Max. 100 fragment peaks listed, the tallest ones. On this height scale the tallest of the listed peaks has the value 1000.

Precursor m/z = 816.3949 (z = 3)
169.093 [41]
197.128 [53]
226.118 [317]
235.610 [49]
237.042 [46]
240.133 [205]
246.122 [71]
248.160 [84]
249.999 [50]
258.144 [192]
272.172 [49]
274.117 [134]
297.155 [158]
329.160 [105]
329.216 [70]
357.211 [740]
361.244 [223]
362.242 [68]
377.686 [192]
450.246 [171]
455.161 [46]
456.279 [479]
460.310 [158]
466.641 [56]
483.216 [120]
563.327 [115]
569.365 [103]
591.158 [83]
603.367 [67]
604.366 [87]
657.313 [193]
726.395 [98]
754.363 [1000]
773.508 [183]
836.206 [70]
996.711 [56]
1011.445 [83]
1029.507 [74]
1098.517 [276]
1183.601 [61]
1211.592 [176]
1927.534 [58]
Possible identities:
* AVAAHIYGEADLPQAADPPAGC(+57.02)PR, 90%
Modified residues: carbamidomethylation on C22; Formula: C106H163N31O34S; Monoisotopic mass: 2446.1699 Da; Precursor mass error: -2.9 ppm; Explained intensity: 46%; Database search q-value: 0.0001; Species: Nitrospira moscoviensis; Observed mass: 2446.163 Da; Order not fixed by the main ion series: A1-H5, G8-D11, P13-D17, P19-C22, P23-R24
Labelled peaks: 226.118 -> internal-PAG, 272.172 -> y2, 297.155 -> internal-PQA, 329.160 -> y6++, 377.686 -> y7++, 450.246 -> b5, 483.216 -> internal-PQAAD, 563.327 -> b6, 657.313 -> y6, 726.395 -> b7, 754.363 -> y7, 1098.517 -> b11, 1183.601 -> a12, 1211.592 -> b12

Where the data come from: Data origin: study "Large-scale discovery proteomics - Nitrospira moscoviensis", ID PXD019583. The sample was prepared from Nitrospira moscoviensis. Sample conditions: run type: fraction series; strain: M-1; genome: NZ_CP011801.1; material: cells; medium: NOB mineral salts medium with nitrite; setting: membrane bioreactor, steady state; extract: soluble protein fraction, high pH reversed-phase fractionated; fraction: high pH fraction 4. Digestion was done with trypsin. The data come from Q Exactive.